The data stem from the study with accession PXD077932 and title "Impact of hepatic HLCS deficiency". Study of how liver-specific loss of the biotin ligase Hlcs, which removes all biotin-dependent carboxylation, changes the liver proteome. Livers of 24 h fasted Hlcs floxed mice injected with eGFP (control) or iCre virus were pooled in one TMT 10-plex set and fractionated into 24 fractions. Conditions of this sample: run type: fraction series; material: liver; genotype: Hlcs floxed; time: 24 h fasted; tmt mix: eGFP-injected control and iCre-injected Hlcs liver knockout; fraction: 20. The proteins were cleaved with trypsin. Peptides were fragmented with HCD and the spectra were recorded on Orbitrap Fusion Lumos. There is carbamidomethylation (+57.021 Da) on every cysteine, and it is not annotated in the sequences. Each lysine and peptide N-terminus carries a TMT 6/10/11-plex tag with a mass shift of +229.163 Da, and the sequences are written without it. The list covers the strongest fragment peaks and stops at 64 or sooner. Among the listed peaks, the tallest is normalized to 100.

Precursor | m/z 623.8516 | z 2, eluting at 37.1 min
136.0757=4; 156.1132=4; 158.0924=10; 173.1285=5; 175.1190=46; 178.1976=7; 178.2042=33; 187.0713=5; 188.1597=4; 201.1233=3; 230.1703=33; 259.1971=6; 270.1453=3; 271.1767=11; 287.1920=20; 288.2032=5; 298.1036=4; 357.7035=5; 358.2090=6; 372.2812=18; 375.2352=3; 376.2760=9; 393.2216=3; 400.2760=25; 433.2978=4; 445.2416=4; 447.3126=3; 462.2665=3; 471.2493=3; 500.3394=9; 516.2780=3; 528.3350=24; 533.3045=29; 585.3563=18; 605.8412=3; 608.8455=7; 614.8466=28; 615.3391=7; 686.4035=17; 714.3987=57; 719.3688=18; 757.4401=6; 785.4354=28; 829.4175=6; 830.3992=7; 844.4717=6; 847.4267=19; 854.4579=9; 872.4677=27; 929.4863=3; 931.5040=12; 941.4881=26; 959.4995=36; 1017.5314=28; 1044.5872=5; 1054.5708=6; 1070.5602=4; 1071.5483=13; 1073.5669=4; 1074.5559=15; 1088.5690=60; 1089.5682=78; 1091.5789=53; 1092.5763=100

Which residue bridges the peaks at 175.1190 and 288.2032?
The observed gap, 113.0842, agrees with the residue mass of leucine or isoleucine (L/I), 113.0841.

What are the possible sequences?
GLQGEASSLR
Estimated confidence: 0.99

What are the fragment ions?
y(1)-NH3 = 158.0924, internal SL-CO = 173.1285, y(1) = 175.1190, internal GE = 187.0713, internal SL = 201.1233, tag ion = 230.1703, a(1) = 259.1971, y(2)-NH3 = 271.1767, b(1) = 287.1920, y(2) = 288.2032, y(3)-NH3 = 358.2090, a(2) = 372.2812, y(3) = 375.2352, b(2) = 400.2760, y(4)-NH3 = 445.2416, y(4) = 462.2665, a(3) = 500.3394, y(5)-NH3 = 516.2780, b(3) = 528.3350, y(5) = 533.3045, b(4) = 585.3563, prec-H2O++ = 614.8466, prec-NH3++ = 615.3391, a(5) = 686.4035, b(5) = 714.3987, y(7) = 719.3688, a(6) = 757.4401, b(6) = 785.4354, y(8)-H2O = 829.4175, y(8)-NH3 = 830.3992, a(7) = 844.4717, y(8) = 847.4267, b(7)-H2O = 854.4579, b(7) = 872.4677, a(8) = 931.5040, b(8)-H2O = 941.4881, b(8) = 959.4995, b(9)-H2O = 1054.5708

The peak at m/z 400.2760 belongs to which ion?
The ion at m/z 400.2760 is b(2), corresponding to the first 2 residues (GL), charge 1+.

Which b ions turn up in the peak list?
b1, b2, b3, b4, b5, b6, b7 and b8.

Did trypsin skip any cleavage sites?
No missed sites.